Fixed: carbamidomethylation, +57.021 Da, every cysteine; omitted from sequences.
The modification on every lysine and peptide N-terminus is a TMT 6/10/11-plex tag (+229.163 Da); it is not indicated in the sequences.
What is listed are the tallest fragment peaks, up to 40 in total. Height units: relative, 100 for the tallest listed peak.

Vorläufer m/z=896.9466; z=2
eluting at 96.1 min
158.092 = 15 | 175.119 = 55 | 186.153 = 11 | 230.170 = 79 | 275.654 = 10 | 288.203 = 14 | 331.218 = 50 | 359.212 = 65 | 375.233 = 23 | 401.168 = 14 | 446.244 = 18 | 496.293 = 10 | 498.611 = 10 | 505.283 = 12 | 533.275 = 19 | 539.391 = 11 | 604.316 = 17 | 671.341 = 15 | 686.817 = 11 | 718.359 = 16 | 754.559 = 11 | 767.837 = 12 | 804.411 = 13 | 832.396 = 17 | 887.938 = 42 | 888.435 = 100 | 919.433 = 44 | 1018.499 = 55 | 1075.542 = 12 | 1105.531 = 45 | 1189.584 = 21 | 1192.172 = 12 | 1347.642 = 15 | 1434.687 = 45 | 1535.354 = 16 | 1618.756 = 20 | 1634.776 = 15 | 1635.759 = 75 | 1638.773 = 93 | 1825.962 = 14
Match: ESSANNSVSPSESLR (confident)
Chemical formula: C69[13C]4H122N21[15N]O30
Calculated mass: 1791.8802 Da
Precursor error: -0.9 ppm
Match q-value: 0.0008
Taxon: Homo sapiens
Peak identities: 175.12 y1 | 288.20 y2 | 375.23 y3 | 1075.54 y10 | 1189.58 y11 | 1347.64 y13 | 1434.69 y14 | 359.21 b1 | 446.24 b2 | 533.28 b3 | 604.32 b4 | 718.36 b5 | 832.40 b6 | 919.43 b7 | 1018.50 b8 | 1105.53 b9 | 1618.76 b14 | 158.09 y1-NH3 | 671.34 y6-NH3 | 331.22 a1 | 505.28 a3 | 887.94 p-H2O^2+ | 888.44 p-NH3^2+ | 401.17 int(SPSE) | 230.17 intact tag

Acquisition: Source organism: Homo sapiens. Sample conditions: material: lung tissue; clinical group: never-smoker lung adenocarcinoma without EGFR or ALK alteration; extract: tryptic peptides, high-pH reversed-phase fraction, global proteome; fraction: 7. The proteins underwent trypsin digestion. The measurements used Q Exactive as the mass spectrometer and HCD for fragmentation.